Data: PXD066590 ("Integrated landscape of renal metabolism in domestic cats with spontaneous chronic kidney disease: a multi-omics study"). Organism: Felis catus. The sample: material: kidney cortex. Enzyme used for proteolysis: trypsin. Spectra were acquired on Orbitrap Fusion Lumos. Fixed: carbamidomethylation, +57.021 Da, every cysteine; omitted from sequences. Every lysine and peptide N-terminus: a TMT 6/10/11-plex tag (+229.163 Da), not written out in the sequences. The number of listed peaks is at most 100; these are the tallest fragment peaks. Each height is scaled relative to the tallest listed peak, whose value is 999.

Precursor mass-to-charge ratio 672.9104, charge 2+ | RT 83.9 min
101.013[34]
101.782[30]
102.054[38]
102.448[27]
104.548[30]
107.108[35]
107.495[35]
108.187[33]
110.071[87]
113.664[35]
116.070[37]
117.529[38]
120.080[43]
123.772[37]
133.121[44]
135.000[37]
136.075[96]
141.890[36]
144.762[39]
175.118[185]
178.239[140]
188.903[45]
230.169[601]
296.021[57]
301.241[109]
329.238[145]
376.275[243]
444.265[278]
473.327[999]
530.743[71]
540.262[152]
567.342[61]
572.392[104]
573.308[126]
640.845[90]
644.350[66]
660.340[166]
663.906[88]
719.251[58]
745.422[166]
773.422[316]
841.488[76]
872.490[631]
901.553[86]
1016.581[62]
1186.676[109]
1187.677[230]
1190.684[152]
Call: VDESLVPK (99%)
Modified residues: only the fixed ones; Molecular formula: C55[13C]8H107N11[15N]2O18; Backbone bonds with an ion: 7 of 7; Residues the ladder does not order: none
Matched peaks: y1 376.275, y2 473.327, y3 572.392, y6 901.553, y7 1016.581, b1 329.238, b2 444.265, b3 573.308, b4 660.340, b5 773.422, b6 872.490, a1 301.241, a5 745.422, parent-H2O^2 663.906, Imm-E 102.054, intact tag 230.169